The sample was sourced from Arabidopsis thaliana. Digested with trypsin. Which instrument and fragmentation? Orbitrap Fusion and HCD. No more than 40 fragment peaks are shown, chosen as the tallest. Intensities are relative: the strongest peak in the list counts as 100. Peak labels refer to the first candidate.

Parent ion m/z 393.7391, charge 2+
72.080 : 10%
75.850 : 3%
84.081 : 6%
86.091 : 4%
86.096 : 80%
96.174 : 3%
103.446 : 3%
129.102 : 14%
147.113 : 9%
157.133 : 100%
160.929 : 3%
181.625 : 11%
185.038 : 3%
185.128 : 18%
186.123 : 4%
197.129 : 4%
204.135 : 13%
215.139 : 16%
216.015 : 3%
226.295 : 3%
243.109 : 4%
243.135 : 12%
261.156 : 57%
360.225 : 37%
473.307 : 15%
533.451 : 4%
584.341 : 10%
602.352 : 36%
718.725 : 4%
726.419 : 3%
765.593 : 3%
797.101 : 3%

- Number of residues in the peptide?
  The peptide has 8 residues.

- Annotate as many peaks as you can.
  147.113 → y1+
204.135 → y2+
261.156 → y3+
360.225 → y4+
473.307 → y5+
602.352 → y6+
185.128 → b2+
129.102 → y1-H2O+
186.123 → y2-H2O+
584.341 → y6-H2O+
157.133 → a2+
215.139 → IE-CO internal
243.135 → IE internal
72.080 → imm(V)
84.081 → imm(K-NH3)
86.096 → imm(L/I)

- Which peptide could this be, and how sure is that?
    AIELVGGK (confident)

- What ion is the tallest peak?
  Identity of m/z 157.133: a2+ - the first 2 residues (AI), charge 1+, minus CO.

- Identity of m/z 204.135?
  The signal at m/z 204.135 is annotated y2+: the last 2 residues (GK), charge 1+.